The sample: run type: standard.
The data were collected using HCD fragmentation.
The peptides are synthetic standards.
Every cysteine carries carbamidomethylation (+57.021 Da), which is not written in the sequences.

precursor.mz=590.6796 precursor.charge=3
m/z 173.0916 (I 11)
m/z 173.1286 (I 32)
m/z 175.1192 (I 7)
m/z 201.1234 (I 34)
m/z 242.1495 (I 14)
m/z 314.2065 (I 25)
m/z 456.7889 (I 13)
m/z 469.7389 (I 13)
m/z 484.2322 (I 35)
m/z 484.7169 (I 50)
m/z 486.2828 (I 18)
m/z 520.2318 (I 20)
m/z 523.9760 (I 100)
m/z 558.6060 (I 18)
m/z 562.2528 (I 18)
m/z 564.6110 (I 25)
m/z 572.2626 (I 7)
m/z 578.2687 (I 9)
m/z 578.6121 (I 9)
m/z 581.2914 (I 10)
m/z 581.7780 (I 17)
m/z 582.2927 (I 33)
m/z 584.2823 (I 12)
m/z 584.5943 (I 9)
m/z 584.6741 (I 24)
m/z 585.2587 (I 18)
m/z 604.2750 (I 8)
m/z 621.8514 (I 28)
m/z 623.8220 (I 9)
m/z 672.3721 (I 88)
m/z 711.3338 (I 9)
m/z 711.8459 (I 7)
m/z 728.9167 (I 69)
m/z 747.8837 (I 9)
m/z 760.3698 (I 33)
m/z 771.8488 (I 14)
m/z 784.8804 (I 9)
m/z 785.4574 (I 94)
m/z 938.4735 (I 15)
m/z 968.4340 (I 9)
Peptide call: SILLTSQDKAPSVVRR (confidence 90%)
Formula: C76H136N24O24 | Mass error: +0.6 ppm | Bond coverage: 6 of 15 | Observed mass: 1769.017 Da | Order not fixed by the main ion series: S1-I2, S6-D8, K9-R15
Ions assigned:
175.12,y1
456.79,y8^2+
621.85,y11^2+
672.37,y12^2+
728.92,y13^2+
486.28,y13^3+
785.46,y14^2+
523.98,y14^3+
201.12,b2
314.21,b3
173.13,a2
584.67,prec-H2O^3+